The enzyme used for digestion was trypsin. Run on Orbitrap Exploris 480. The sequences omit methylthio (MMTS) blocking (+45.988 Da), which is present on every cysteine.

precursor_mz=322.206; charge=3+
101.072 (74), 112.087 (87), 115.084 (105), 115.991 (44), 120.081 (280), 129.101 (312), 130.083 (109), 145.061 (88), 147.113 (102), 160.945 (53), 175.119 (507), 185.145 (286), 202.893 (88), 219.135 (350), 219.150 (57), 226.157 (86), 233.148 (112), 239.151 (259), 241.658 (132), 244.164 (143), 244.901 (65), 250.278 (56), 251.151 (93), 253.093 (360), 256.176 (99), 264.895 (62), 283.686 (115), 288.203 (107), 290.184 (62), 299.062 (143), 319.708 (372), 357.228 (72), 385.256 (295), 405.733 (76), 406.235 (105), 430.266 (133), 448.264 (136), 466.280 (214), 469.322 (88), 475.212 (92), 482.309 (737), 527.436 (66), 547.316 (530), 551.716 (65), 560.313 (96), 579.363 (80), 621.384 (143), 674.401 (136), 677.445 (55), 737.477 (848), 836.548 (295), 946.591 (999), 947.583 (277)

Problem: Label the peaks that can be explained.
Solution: [(175.119, "y(1) +R"), (288.203, "y(2) +L"), (385.256, "y(3) +P"), (482.309, "y(4) +P"), (241.658, "y(4)++"), (319.708, "y(5)++ +R"), (737.477, "y(6) +V"), (836.548, "y(7) +V"), (621.384, "y(5)-NH3"), (466.280, "b(4)-NH3"), (233.148, "b(4)-H2O++"), (101.072, "a(1)"), (112.087, "R-NH3 immonium")]

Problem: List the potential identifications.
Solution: QVVRPPLR
How sure: 0.99